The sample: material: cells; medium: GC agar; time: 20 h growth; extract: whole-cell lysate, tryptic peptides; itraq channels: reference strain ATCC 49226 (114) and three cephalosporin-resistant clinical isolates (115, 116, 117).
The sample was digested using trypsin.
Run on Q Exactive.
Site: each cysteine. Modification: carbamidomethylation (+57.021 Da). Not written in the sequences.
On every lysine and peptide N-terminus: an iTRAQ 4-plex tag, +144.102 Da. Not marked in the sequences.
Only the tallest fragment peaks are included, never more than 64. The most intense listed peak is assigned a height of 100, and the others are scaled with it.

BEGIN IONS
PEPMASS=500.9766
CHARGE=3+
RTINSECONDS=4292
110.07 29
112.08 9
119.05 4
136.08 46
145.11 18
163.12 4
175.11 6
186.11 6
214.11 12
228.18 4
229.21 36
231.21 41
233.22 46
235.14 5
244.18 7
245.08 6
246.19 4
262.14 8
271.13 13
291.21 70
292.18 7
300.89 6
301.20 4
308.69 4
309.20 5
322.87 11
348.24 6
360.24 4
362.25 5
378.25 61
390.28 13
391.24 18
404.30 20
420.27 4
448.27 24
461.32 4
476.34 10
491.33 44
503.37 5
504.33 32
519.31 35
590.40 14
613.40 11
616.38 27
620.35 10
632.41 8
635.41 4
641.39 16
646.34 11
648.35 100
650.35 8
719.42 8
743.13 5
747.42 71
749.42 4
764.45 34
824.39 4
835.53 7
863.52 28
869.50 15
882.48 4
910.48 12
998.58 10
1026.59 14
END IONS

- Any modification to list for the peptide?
  None to report.

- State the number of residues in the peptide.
  A total of 10 residues.

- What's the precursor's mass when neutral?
  A neutral mass of 1499.908 Da follows from (m/z − 1.00728) × 3.

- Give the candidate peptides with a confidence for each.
  VFLHIDEVIK (high, 90%)

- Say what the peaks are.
  110.07 = immonium H, 145.11 = tag ion, 244.18 = b(1), 291.21 = y(1), 391.24 = b(2), 404.30 = y(2), 476.34 = a(3), 503.37 = y(3), 504.33 = b(3), 613.40 = a(4), 632.41 = y(4), 641.39 = b(4), 869.50 = b(6)

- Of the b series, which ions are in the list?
  b1, b2, b3, b4 and b6.